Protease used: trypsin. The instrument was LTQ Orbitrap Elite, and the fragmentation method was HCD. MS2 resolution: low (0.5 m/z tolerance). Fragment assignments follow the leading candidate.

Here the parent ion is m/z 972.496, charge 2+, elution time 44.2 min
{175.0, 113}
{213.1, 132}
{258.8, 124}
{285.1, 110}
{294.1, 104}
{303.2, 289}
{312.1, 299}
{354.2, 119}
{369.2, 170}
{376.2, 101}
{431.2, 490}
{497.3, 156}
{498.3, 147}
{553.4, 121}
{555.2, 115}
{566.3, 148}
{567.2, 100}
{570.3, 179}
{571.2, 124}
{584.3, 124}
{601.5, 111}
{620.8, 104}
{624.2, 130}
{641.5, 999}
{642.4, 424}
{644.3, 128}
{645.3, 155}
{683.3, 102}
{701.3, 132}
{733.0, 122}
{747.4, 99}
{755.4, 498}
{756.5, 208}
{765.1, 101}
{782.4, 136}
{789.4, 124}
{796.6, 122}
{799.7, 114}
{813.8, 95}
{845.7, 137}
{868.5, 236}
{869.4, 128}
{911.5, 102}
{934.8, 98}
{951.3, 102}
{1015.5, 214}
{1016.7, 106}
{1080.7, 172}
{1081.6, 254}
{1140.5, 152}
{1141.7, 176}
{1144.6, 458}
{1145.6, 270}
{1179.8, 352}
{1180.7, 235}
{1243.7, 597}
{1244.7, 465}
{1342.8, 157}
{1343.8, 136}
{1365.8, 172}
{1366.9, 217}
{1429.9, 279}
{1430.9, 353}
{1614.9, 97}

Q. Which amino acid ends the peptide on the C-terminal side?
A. Arginine (R)

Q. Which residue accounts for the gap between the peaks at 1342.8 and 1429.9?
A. The residue matching the gap of 87.1 is serine (S), residue mass 87.0.

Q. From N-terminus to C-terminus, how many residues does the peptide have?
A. 17 residues in total.

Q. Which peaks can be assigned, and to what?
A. y1 +R 175.0, y2 +Q 303.2, y3 +Q 431.2, y5 +PI 641.5, y6 +N 755.4, y7 +L 868.5, y8 +M[+15.9949] 1015.5, y9 +E 1144.6, y10 +V 1243.7, y11 +V 1342.8, y12 +S 1429.9, y14 +GQ 1614.9, b7 701.3, b2-H2O 213.1, b3-H2O 312.1, b4-H2O 369.2, b5-H2O 497.3, b6-H2O 584.3, b7-H2O 683.3, b8-H2O 782.4, b9-H2O 911.5, y5 isotope 642.4, y6 isotope 756.5, y7 isotope 869.4, y9 isotope 1145.6, y10 isotope 1244.7, y11 isotope 1343.8

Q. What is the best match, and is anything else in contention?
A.
1. ETVGQSVVEM[+15.9949]LNPIQQR (0.99)

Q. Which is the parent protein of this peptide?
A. Tryptophan--tRNA ligase (trpS, B8I1G7, Ruminiclostridium cellulolyticum), residues 277 to 293.